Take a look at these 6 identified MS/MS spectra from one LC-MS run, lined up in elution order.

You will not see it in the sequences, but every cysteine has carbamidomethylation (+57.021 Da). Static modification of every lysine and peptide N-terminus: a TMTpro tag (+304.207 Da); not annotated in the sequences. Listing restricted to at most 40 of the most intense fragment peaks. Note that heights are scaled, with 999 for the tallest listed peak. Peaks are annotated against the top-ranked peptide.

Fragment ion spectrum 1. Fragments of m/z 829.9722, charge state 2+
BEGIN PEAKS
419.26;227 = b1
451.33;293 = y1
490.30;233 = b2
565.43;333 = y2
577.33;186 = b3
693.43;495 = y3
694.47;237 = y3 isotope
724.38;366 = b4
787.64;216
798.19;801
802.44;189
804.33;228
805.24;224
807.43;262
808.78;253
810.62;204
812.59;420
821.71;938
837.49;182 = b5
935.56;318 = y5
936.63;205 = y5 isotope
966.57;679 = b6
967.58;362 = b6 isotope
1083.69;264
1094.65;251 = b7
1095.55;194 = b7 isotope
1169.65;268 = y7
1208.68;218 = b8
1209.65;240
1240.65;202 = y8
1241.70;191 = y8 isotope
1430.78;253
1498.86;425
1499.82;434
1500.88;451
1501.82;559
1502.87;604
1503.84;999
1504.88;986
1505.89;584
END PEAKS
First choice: NASFLEQNK (near certain, 99%)
Source protein: Isoform 3 of Microtubule-associated protein 4 (MAP4, P27816-3)

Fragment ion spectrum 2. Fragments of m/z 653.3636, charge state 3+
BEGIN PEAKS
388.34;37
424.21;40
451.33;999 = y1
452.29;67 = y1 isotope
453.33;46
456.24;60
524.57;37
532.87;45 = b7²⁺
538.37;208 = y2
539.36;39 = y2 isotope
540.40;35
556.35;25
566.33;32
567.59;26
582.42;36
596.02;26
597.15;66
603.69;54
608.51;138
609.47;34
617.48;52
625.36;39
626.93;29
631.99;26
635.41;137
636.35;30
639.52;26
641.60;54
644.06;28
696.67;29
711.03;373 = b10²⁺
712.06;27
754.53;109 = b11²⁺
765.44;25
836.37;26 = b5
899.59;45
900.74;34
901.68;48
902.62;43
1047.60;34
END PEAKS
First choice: LSEMADLENLSK (very likely, 90%)
Source protein: ABC-type organic anion transporter ABCA8 (ABCA8, O94911)

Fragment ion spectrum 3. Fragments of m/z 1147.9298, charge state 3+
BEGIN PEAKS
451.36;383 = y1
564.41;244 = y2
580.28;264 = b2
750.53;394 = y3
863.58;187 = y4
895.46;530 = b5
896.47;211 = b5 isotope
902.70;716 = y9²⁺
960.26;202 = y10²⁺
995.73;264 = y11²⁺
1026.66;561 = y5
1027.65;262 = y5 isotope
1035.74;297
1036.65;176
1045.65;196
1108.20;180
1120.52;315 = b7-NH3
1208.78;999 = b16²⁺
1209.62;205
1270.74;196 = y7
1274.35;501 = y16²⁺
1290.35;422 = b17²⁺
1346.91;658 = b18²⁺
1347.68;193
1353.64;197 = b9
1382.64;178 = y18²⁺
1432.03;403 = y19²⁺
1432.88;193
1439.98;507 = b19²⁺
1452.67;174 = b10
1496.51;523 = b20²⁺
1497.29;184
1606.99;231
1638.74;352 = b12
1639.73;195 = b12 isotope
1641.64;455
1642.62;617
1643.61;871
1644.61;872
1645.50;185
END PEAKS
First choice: CDVTDNQSEVADKTEDYLWLK (near certain, 99%)
Source protein: Nuclear pore complex protein Nup93 (NUP93, Q8N1F7)

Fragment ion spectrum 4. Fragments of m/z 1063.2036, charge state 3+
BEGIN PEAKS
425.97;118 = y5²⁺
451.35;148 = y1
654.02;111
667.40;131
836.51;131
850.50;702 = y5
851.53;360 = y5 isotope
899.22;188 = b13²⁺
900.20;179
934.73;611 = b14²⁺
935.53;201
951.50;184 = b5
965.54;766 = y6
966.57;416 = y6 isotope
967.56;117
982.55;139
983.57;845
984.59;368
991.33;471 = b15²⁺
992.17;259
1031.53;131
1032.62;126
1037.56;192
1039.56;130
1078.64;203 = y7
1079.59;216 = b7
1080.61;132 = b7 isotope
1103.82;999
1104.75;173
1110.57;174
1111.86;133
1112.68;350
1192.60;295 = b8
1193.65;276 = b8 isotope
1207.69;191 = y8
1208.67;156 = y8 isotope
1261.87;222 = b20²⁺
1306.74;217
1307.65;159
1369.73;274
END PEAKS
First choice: MSNWQGAIDSCLEALELDPSNTK (very likely, 90%)
Source protein: Peptidyl-prolyl cis-trans isomerase D (PPID, Q08752)

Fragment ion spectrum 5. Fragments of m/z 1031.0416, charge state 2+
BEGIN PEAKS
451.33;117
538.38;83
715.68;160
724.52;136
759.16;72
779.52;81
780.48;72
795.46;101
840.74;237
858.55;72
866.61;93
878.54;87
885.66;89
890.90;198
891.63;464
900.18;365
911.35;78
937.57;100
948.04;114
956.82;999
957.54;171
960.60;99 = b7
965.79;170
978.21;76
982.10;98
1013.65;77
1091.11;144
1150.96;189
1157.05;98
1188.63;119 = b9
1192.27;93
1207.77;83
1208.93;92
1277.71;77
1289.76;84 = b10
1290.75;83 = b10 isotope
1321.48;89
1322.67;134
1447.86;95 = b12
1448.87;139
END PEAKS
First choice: LGISGDIDLTSASYTMI (very likely, 90%)
Source protein: Galectin-3 (LGALS3, P17931)

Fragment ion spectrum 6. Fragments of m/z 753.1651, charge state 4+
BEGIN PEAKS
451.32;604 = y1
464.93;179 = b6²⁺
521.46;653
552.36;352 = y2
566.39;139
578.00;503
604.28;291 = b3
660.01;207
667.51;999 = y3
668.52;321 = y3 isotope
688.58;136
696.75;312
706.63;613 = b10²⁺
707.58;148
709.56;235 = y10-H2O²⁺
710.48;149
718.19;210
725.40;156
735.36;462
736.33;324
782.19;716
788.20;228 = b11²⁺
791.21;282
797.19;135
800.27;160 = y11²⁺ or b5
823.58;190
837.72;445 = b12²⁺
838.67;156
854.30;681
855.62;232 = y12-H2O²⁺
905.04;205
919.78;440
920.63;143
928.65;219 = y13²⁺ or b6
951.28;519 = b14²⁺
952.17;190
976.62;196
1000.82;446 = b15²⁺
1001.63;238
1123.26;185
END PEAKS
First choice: NNAPVQILQEYVNLVEDVDTK (very likely, 90%)
Source protein: Spermatogenesis-defective protein 39 homolog (VIPAS39, Q9H9C1)

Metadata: The sample was prepared from Homo sapiens. Retina punches were lysed in SDS/TEAB by bead beating and sonication, then S-Trap trypsin digested and TMTpro 16-plex labelled. The mixture was split into 20 online high-pH fractions, then run on low-pH 140-min RP LC on an Orbitrap Eclipse with SPS-MS3. Experimental condition: material: retina (macular punch inferior to fovea); mixed in multiplex: post-mortem interval 12 h and 18 h, 7 donors; fraction: high pH fraction 27% acetonitrile. The sample was digested using trypsin. Fragment spectra were generated by CID and measured on Orbitrap Eclipse. Fragment m/z values are accurate only to about 0.5.